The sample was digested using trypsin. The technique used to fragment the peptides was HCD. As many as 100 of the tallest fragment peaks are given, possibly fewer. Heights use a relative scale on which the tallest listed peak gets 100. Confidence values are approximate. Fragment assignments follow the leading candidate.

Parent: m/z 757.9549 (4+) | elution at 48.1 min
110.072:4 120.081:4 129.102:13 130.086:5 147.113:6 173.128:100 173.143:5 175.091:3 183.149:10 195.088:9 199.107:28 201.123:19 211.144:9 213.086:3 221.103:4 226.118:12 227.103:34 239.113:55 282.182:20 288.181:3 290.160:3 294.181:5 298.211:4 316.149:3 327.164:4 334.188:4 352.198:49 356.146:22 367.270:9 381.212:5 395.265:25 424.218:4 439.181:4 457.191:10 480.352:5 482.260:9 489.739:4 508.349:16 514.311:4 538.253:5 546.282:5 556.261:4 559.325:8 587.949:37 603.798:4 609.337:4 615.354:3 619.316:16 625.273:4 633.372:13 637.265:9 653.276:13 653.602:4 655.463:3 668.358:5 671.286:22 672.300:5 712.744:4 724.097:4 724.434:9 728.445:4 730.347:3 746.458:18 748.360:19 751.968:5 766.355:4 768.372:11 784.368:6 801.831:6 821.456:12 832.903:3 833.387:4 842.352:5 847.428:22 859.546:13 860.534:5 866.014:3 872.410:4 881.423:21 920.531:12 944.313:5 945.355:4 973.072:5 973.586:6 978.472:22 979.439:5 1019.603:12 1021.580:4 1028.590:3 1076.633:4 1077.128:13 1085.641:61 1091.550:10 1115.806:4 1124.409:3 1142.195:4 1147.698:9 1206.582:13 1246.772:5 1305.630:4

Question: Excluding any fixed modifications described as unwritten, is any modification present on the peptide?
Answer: No modifications to list.

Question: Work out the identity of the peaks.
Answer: 1085.641 y19^2, 239.113 b2, 352.198 b3, 395.265 int(LPLA), 282.182 int(PLA), 201.123 y2-NH3, 746.458 b7, 508.349 int(PLALL), 1077.128 y19-NH3^2, 859.546 b8, 129.102 y1-H2O, 633.372 b6, 821.456 y7, 1019.603 y9, 920.531 y8, 724.434 y19^3 iso1, 1147.698 y10, 559.325 y5, 147.113 y1, 130.086 y1-NH3, 668.358 int(PQTLLD), 1246.772 y11, 751.968 y13^2, 973.072 y17^2, 1142.195 y20^2, 110.072 Imm-H, 298.211 int(LAL), 221.103 b2-H2O, 334.188 b3-H2O, 728.445 b7-H2O, 724.097 y19^3, 1076.633 y19-H2O^2, 1028.590 y18-NH3^2, 866.014 y15^2, 615.354 b6-H2O

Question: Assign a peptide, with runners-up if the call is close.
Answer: THLPLALLPQTLLDQKVKVVYVARNAK (99%)

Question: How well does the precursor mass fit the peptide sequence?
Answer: The calculated m/z is 757.9563, so the error is -1.8 ppm.

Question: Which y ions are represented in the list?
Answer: y1, y5, y7, y8, y9, y10, y11, y13, y15, y17, y19 and y20.